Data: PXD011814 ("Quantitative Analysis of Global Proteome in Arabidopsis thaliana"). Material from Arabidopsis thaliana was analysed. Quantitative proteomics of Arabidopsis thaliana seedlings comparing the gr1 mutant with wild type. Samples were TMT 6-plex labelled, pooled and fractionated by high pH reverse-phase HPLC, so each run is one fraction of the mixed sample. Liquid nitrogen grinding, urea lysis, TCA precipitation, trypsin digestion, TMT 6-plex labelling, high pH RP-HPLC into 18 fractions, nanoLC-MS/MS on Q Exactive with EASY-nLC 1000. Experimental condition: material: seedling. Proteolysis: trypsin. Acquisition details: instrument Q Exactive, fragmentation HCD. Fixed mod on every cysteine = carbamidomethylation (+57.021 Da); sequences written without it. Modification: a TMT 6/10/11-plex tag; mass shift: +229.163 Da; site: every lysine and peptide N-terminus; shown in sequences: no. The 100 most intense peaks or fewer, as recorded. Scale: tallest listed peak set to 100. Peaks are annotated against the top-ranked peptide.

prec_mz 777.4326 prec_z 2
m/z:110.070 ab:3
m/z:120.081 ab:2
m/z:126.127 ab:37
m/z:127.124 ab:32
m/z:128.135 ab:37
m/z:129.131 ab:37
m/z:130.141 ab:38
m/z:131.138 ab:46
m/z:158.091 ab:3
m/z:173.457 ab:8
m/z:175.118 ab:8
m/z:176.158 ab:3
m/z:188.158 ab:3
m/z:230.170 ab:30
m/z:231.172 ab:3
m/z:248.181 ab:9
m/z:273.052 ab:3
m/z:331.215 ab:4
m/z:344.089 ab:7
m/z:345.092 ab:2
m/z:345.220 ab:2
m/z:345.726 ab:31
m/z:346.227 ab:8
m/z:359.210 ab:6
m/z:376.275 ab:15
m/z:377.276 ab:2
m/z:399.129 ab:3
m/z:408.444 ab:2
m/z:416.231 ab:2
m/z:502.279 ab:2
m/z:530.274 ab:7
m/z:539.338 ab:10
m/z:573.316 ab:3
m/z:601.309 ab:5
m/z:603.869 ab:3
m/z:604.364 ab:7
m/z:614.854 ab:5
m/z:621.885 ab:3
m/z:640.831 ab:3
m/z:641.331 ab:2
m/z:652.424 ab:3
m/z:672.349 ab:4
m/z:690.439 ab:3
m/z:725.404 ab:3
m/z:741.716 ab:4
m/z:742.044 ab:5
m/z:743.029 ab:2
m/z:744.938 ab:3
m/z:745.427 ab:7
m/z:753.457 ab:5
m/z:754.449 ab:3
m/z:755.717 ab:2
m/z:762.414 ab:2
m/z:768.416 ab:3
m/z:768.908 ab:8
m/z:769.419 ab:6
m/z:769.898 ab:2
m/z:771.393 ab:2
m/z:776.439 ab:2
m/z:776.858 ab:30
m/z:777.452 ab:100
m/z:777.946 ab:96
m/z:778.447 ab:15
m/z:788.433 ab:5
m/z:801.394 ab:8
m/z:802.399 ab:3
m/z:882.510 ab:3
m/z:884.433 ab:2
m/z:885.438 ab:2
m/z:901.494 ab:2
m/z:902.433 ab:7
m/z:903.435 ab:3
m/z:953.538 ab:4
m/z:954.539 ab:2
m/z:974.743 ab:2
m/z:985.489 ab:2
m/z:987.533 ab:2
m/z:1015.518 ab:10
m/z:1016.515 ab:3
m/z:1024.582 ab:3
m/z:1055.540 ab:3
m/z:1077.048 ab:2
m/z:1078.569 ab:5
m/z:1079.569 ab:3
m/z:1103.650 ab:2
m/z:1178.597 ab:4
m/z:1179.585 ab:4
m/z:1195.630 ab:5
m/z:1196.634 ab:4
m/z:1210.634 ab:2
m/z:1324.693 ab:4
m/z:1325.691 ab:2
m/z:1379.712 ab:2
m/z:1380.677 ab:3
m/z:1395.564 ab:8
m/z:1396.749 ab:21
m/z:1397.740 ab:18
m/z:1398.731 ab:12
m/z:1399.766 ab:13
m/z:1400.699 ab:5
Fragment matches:
  126.127 reporter ion
  127.124 reporter ion
  128.135 reporter ion
  129.131 reporter ion
  130.141 reporter ion
  131.138 reporter ion
  230.170 whole tag
  231.172 whole tag 13C
  331.215 a1
  359.210 b1
  376.275 y1
  377.276 y1 13C
  416.231 b2
  502.279 a3
  530.274 b3
  539.338 y2
  573.316 a4
  601.309 b4
  652.424 y3
  672.349 b5
  753.457 y4
  768.416 prec-H2O 2+
  768.908 prec-NH3 2+
  801.394 b6
  802.399 b6 13C
  882.510 y5
  884.433 b7-H2O
  885.438 b7-H2O 13C
  902.433 b7
  903.435 b7 13C
  953.538 y6
  954.539 y6 13C
  1015.518 b8
  1016.515 b8 13C
  1024.582 y7
  1178.597 b9
  1195.630 y9
  1196.634 y9 13C
Candidate: EGNAAETLYK, 0.99
Elemental formula: C63[13C]8H114N14[15N]2O22
Calculated mass: 1552.8503 Da
Cleavages seen: 9 of 9
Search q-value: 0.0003
Neutral mass: 1552.851 Da
Order not shown by the fragments: none